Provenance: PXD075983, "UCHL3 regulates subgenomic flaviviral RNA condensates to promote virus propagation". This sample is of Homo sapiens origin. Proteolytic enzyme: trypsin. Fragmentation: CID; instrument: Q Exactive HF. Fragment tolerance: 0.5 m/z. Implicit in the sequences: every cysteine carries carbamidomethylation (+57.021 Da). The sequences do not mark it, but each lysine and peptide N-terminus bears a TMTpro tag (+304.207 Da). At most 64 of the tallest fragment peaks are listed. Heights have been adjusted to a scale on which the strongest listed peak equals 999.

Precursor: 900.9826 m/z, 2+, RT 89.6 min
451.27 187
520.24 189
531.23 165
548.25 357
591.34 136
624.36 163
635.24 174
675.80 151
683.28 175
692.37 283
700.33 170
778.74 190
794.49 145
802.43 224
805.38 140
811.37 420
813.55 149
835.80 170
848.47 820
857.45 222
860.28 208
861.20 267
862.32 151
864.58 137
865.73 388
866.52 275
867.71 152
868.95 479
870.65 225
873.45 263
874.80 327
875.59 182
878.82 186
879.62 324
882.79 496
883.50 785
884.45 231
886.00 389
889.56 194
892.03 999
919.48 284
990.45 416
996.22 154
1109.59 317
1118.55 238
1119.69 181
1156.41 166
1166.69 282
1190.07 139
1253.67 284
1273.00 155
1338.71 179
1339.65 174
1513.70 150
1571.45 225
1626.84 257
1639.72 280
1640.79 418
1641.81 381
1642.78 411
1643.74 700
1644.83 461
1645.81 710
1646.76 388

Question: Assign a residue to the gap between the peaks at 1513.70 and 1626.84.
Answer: The peaks are 113.14 apart, matching leucine or isoleucine (L/I) with residue mass 113.08.

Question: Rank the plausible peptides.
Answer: GTGYQAGGLGSPYLR
P(correct): 0.99

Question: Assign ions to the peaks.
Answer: 451.27 y(3); 520.24 b(3); 531.23 y(4)-NH3; 548.25 y(4); 635.24 y(5); 683.28 b(4); 692.37 y(6); 794.49 b(5)-NH3; 805.38 y(7); 811.37 b(5); 864.58 b(6)-H2O; 892.03 precursor-H2O++; 919.48 y(9); 990.45 y(10); 1109.59 b(9); 1118.55 y(11); 1119.69 y(11) iso1; 1166.69 b(10); 1253.67 b(11); 1338.71 y(13); 1339.65 y(13) iso1; 1513.70 b(13); 1626.84 b(14)

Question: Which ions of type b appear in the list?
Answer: b3, b4, b5, b9, b10, b11, b13 and b14.

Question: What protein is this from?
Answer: Uncharacterized protein C15orf39 (C15orf39, Q6ZRI6), residues 312 to 326.

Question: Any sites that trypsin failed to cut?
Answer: Count: 0.